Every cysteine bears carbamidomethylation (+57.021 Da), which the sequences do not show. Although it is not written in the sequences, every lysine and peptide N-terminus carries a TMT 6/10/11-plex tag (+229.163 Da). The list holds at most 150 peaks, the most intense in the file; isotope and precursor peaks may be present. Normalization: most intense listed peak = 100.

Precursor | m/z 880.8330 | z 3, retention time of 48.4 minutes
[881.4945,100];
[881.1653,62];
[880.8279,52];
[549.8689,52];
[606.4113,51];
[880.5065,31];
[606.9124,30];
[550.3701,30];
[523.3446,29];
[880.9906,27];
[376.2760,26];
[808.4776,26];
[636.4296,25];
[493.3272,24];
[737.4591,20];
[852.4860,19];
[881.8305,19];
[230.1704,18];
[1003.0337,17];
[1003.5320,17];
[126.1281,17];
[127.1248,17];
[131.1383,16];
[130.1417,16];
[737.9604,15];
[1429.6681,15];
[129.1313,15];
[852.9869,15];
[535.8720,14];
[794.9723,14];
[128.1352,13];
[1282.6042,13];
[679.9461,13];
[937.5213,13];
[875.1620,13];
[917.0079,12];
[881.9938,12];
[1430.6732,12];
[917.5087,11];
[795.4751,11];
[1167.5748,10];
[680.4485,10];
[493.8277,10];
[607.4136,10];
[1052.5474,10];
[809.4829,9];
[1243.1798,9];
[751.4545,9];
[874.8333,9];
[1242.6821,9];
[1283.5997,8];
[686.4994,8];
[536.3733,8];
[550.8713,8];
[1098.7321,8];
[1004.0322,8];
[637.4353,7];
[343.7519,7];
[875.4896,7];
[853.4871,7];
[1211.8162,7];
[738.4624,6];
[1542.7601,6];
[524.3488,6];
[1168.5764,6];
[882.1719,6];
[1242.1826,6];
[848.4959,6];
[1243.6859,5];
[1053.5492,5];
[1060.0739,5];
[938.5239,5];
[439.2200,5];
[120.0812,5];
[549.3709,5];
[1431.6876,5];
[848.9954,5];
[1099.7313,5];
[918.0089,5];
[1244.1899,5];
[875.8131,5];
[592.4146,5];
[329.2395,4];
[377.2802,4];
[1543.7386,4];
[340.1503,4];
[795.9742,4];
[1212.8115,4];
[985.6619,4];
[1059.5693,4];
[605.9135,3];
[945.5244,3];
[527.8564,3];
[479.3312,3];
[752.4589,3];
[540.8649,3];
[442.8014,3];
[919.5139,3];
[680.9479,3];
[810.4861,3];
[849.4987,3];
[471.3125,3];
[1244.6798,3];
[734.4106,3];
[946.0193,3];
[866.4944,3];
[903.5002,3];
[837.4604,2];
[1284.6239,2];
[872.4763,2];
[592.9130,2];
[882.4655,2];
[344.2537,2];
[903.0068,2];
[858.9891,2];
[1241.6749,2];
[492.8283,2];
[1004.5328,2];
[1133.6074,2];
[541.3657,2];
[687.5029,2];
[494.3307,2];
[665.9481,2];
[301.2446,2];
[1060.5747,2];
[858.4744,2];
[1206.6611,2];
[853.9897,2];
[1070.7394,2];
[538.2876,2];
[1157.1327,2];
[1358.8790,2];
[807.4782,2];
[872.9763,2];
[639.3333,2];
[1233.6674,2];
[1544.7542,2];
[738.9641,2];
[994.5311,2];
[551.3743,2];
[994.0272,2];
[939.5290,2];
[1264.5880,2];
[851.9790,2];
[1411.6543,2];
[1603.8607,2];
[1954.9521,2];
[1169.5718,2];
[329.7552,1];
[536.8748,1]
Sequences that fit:
- VKPTTIIFDDDEGDLFK (prob. 99%)
Mods: only the fixed ones; Elemental formula: C113[13C]12H197N22[15N]3O36; Monoisotopic mass: 2639.4667 Da; Share of listed intensity explained: 82%; Bond coverage: 15 of 16; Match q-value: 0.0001; Neutral mass: 2639.477 Da; Order not shown by the fragments: P3-T4
Fragment assignments:
y1: 376.28
y2: 523.34
y3: 636.43
y4: 751.45
y5: 808.48
y6: 937.52
y7: 1052.55
y8: 1167.57
y9: 1282.60
y10: 1429.67
y11: 1542.76
b1: 329.24
b2: 686.50
b2++: 343.75
b4++: 442.80
b5++: 493.33
b6: 1098.73
b6++: 549.87
b7: 1211.82
b7++: 606.41
b8: 1358.88
b8++: 679.95
b9++: 737.46
b10++: 794.97
b11++: 852.49
b12++: 917.01
b13++: 945.52
b14++: 1003.03
b15++: 1059.57
y6-H2O: 919.51
y9-H2O: 1264.59
y10-H2O: 1411.65
b6-H2O++: 540.86
b14-H2O++: 994.03
a1: 301.24
a6: 1070.74
precursor-H2O+++: 874.83
precursor+++: 880.83
imm(F): 120.08
whole tag: 230.17
reporter ion: 126.13
reporter ion: 127.12
reporter ion: 128.14
reporter ion: 129.13
reporter ion: 130.14
reporter ion: 131.14
b2++ iso1: 344.25
y1 iso1: 377.28
b5++ iso1: 493.83
b5++ iso2: 494.33
y2 iso1: 524.35
b6-H2O++ iso1: 541.37
b6++ iso1: 550.37
b6++ iso2: 550.87
b6++ iso3: 551.37
b7++ iso1: 606.91
b7++ iso2: 607.41
y3 iso1: 637.44
b8++ iso1: 680.45
b8++ iso2: 680.95
b2 iso1: 687.50
b9++ iso1: 737.96
b9++ iso2: 738.46
b9++ iso3: 738.96
y4 iso1: 752.46
b10++ iso1: 795.48
b10++ iso2: 795.97
y5 iso1: 809.48
y5 iso2: 810.49
b11++ iso1: 852.99
b11++ iso2: 853.49
b11++ iso3: 853.99
precursor-H2O+++ iso1: 875.16
precursor-H2O+++ iso2: 875.49
precursor+++ iso1: 881.17
precursor+++ iso2: 881.49
precursor+++ iso3: 881.83
b12++ iso1: 917.51
b12++ iso2: 918.01
y6 iso1: 938.52
y6 iso2: 939.53
b13++ iso1: 946.02
b14-H2O++ iso1: 994.53
b14++ iso1: 1003.53
b14++ iso2: 1004.03
b14++ iso3: 1004.53
y7 iso1: 1053.55
b15++ iso1: 1060.07
b15++ iso2: 1060.57
b6 iso1: 1099.73
y8 iso1: 1168.58
y8 iso2: 1169.57
b7 iso1: 1212.81
y9 iso1: 1283.60
y10 iso1: 1430.67
y10 iso2: 1431.69

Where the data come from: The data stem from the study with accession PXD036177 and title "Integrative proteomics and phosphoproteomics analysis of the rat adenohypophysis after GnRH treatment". The sample is from Rattus norvegicus. Sample conditions: material: adenohypophysis; multiplexed conditions: negative control and GnRH (gonadorelin) treated. Protein digestion was performed with trypsin. The mass spectrometer used was Q Exactive HF, with HCD as the fragmentation method.